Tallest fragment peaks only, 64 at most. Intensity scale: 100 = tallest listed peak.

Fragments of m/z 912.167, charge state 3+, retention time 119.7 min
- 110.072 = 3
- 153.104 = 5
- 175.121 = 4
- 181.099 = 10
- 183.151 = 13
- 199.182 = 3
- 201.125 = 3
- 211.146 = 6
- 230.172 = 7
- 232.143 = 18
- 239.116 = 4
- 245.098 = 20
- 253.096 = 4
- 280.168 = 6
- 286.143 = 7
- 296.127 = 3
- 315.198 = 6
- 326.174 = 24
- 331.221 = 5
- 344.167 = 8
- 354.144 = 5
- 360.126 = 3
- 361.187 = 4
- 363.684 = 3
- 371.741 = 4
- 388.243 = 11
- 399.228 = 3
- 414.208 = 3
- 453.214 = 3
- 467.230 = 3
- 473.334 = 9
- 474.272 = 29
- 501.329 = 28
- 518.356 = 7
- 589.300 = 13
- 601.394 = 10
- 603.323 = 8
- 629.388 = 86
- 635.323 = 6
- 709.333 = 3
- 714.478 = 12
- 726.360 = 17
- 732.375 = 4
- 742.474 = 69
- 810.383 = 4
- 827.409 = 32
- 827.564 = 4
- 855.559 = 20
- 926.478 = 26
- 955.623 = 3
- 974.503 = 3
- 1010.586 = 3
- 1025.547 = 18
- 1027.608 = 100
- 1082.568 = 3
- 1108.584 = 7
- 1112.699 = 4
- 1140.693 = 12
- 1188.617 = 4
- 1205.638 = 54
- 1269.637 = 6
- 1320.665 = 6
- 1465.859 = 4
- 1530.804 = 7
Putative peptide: [TMT6plex]-TGLQLIGDIPLDPM[Oxidation]VVTHDLEGR 80% or [TMT6plex]-TGLQLIGDIPLDP[Oxidation]MVVTHDLEGR 20%
The fragments leave the site open.
Protein: Cobyrinic acid ac-diamide synthase (Dhaf_2794, B8FX99); Taxon: Desulfitobacterium hafniense; Measured neutral mass: 2733.479 Da
Matched peaks (first sequence):
| m/z | ion |
|---|---|
| 110.07 | immonium H |
| 175.12 | y1 |
| 181.10 | y3^2+ |
| 183.15 | internal IP-28 |
| 201.13 | internal VT |
| 211.15 | internal IP |
| 230.17 | cleaved tag |
| 232.14 | y2 |
| 239.12 | internal TH |
| 245.10 | internal PM[Oxidation] |
| 253.10 | internal HD |
| 286.14 | internal IGD |
| 326.17 | internal DIP |
| 331.22 | b1 |
| 344.17 | internal PM[Oxidation]V |
| 354.14 | internal THD |
| 360.13 | internal DPM[Oxidation] |
| 361.19 | y3 |
| 363.68 | y6^2+ |
| 388.24 | b2 |
| 399.23 | internal LIGD |
| 414.21 | y7^2+ |
| 453.21 | internal VTHD |
| 467.23 | internal THDL |
| 473.33 | a3 |
| 474.27 | y4 |
| 501.33 | b3 |
| 589.30 | y5 |
| 601.39 | a4 |
| 603.32 | y11-64^2+ |
| 629.39 | b4 |
| 635.32 | y11^2+ |
| 709.33 | y6-17 |
| 714.48 | a5 |
| 726.36 | y6 |
| 742.47 | b5 |
| 810.38 | y7-17 |
| 827.41 | y7 |
| 827.56 | a6 |
| 855.56 | b6 |
| 926.48 | y8 |
| 1010.59 | b8-17 |
| 1025.55 | y9 |
| 1027.61 | b8 |
| 1108.58 | y20-18^2+ |
| 1112.70 | a9 |
| 1140.69 | b9 |
| 1205.64 | y11-64 |
| 1269.64 | y11 |
| 1320.67 | y12-64 |
| 1465.86 | b12 |
| 1530.80 | y14-64 |

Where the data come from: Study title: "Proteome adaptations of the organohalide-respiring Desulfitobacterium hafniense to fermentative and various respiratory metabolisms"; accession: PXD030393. Species: Desulfitobacterium hafniense DCB-2. Sample details: strain: DCB-2; material: cells; extract: OFF-Gel peptide fraction; fraction: 01. Cleaved with trypsin. Recorded with HCD fragmentation (instrument: Orbitrap Fusion Lumos).